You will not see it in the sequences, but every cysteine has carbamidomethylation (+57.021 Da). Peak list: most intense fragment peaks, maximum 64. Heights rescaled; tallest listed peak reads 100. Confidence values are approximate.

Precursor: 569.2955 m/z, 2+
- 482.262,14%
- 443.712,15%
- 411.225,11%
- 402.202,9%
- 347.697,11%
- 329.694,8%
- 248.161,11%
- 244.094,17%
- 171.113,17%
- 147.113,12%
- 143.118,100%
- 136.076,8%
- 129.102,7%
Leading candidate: AVEDQIAYTK
Assignment confidence: 99%
Other candidates: -
Elemental formula: C50H80N12O18
Calculated mass: 1136.5714 Da
Precursor error: +4.5 ppm
Cleavages seen: 5 of 9
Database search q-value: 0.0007
Protein: Trans-2-enoyl-CoA reductase [NADH] (fabV, A0AA87NUI4)
Residues: 23-32
Measured neutral mass: 1136.576 Da
Order not fixed by the main ion series: A1-V2, E3-I6
Explained peaks: 147.113 = y_1+ +K, 248.161 = y_2+ +T, 411.225 = y_3+ +Y, 482.262 = y_4+ +A, 171.113 = b_2+ +AV, 129.102 = y_1-H2O+, 143.118 = a_2+, 244.094 = internal DQ, 136.076 = imm(Y)

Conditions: Sample conditions: material: cell pellet. Enzyme: trypsin. Analysis was carried out on Q Exactive.